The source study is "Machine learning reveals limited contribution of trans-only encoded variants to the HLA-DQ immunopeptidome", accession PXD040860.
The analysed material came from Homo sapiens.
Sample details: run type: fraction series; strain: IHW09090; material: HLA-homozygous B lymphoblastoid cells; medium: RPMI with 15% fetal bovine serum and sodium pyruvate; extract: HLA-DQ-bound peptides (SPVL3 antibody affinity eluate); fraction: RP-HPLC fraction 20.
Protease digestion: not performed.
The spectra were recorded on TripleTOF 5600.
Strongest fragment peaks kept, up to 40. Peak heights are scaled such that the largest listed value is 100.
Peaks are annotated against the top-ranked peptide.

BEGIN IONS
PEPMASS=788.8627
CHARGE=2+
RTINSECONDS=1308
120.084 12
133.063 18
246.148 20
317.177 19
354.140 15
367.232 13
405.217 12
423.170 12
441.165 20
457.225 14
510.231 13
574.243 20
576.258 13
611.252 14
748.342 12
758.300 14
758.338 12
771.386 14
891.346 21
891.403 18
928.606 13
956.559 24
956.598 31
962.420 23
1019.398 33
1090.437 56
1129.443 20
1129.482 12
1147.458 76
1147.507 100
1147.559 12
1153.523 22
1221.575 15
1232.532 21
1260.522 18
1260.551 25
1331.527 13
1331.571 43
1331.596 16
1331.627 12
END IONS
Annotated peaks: y1 +N 133.063 | y2 +L 246.148 | y3 +A 317.177 | b3 +DTH 354.140 | b4 +S 441.165 | b8 891.346 | b10 +AG 1019.398 | b11 +A 1090.437 | b12 +G 1147.458 | b12++ 574.243 | b13 +I 1260.551 | b14 +A 1331.596 | b4-H2O 423.170 | b6-H2O 611.252 | b7-H2O 758.300 | b12-H2O 1129.443
Putative IDs:
* DTHSSTFDAGAGIALN, confident
Modified residues: none; Formula: C66H101N19O26; Calculated mass: 1575.7165 Da; Bonds covered: 9 of 15; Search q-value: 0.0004; From protein: Glyceraldehyde-3-phosphate dehydrogenase (GAPDH, P04406); Residues: 289-304